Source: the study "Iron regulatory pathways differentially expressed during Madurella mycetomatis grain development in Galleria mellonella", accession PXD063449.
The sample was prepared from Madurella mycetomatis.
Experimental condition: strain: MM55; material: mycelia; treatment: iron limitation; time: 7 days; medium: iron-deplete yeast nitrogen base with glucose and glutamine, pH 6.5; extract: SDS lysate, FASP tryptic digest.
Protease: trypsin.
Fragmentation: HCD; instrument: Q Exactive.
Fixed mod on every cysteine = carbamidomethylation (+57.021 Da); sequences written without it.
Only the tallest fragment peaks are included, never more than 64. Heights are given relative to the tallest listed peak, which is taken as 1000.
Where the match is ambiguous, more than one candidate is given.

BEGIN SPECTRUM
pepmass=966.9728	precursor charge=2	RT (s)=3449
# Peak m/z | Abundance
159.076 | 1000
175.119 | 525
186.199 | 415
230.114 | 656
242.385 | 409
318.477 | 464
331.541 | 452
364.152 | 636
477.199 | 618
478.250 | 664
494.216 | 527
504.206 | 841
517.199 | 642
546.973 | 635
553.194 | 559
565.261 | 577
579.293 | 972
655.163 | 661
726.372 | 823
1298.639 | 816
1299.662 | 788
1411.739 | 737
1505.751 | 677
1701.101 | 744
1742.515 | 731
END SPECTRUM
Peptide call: TGAEYIVESTGVFTTTEK (fairly high)
Molecular formula: C85H133N19O32 | Precursor mass error: -2.8 ppm | Share of listed intensity explained: 43% | Bond coverage: 7 of 17 | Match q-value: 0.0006 | Source protein: Glyceraldehyde-3-phosphate dehydrogenase (MMYC01_202119, G0Z838) | Species: Madurella mycetomatis | Order not shown by the fragments: T1-G2, E4-Y5, V7-V12, T15-K18
Explained peaks: b2+ = 159.076, b3+ = 230.114, int AEY = 364.152, y4+ = 478.250, b5-H2O+ = 504.206, y5+ = 579.293, y6+ = 726.372, y12+ = 1298.639, y13+ = 1411.739